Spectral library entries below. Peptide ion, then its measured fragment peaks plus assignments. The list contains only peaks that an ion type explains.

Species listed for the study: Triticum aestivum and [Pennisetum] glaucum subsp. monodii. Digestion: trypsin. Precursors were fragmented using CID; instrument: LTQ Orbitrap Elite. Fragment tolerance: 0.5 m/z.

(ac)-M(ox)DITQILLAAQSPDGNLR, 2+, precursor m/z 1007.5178
459.3; 13 y4 | 671.4; 89 y6 | 684.7; 19 y13++ | 758.3; 70 y7 | 760.6; 94 b6 | 855.8; 14 y16++ | 873.4; 100 b7 | 886.4; 31 y8 | 939.6; 20 y9-H2O | 957.4; 60 y9
1028.7; 82 y10 | 1057.6; 75 b9 | 1111.6; 25 b10-NH3 | 1128.6; 61 b10 | 1141.9; 34 y11 | 1254.7; 42 y12 | 1256.5; 13 b11 | 1325.8; 25 b12-H2O | 1343.6; 30 b12
Conf.: confident, 99%